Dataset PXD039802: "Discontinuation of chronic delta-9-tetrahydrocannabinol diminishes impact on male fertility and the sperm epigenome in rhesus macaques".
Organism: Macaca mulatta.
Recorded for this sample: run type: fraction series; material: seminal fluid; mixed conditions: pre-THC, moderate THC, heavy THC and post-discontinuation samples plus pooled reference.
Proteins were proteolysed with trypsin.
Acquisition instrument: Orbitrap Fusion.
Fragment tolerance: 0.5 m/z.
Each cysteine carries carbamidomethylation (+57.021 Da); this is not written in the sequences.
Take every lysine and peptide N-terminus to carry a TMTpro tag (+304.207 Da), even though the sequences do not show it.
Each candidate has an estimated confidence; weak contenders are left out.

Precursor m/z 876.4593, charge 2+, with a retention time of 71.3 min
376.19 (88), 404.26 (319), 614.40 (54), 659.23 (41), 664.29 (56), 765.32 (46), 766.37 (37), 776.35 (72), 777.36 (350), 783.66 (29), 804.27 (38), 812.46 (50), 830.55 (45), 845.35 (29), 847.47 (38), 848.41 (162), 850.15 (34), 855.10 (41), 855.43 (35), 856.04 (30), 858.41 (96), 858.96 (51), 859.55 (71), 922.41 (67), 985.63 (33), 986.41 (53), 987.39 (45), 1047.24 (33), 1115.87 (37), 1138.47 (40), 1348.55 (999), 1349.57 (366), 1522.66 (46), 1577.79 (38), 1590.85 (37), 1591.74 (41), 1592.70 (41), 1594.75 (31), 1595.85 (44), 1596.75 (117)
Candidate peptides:
  VPLSEGCSQALMR (0.90)
Modifications: only the fixed ones | Molecular formula: C67[13C]7H127N19[15N]2O23S2 | Theoretical neutral mass: 1750.9031 Da | Mass error: +0.6 ppm
Labelled peaks: 376.19 (a1), 404.26 (b1), 614.40 (b3), 812.46 (b5-H2O), 830.55 (b5), 847.47 (y7-H2O), 848.41 (y7-NH3), 922.41 (y8), 1138.47 (y10), 1348.55 (y12), 1349.57 (y12 13C), 1577.79 (b12)